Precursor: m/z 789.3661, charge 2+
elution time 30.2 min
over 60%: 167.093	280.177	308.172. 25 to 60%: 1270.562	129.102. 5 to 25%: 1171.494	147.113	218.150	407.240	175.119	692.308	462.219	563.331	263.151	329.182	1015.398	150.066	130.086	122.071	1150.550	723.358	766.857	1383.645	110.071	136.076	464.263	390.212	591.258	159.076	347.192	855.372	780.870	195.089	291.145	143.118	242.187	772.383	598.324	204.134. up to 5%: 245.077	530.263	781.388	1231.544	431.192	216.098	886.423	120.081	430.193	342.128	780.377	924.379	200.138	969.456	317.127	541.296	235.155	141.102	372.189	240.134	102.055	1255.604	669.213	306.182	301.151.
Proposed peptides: {"H[+57.0215]LVGVC[+57.0215]YTEDEAK": "55%", "[+57.0215]-HLVGVC[+57.0215]YTEDEAK": "35%"}
Protein match: Cytochrome c1, heme protein, mitochondrial (CYC1, A0A9L0R7C9)
Taxon: Equus caballus
Precursor neutral mass: 1576.718 Da
What each peak is, taking the likeliest candidate: [(102.06, "imm E"), (110.07, "imm H"), (129.10, "y1-H2O"), (130.09, "y1-NH3"), (136.08, "imm Y"), (147.11, "y1"), (167.09, "a1"), (200.14, "y2-H2O"), (218.15, "y2"), (245.08, "internal ED"), (280.18, "a2"), (308.17, "b2"), (317.13, "internal GVC[+57.0215]"), (329.18, "y3-H2O"), (347.19, "y3"), (407.24, "b3"), (462.22, "y4"), (464.26, "b4"), (563.33, "b5"), (591.26, "y5"), (692.31, "y6"), (723.36, "b6"), (855.37, "y7"), (886.42, "b7"), (969.46, "b8-H2O"), (1015.40, "y8"), (1171.49, "y10"), (1231.54, "b10"), (1270.56, "y11"), (1383.65, "y12")]

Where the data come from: Sampled organism(s): Equus caballus. The digestion used trypsin. Data were collected with HCD fragmentation on Q Exactive HF.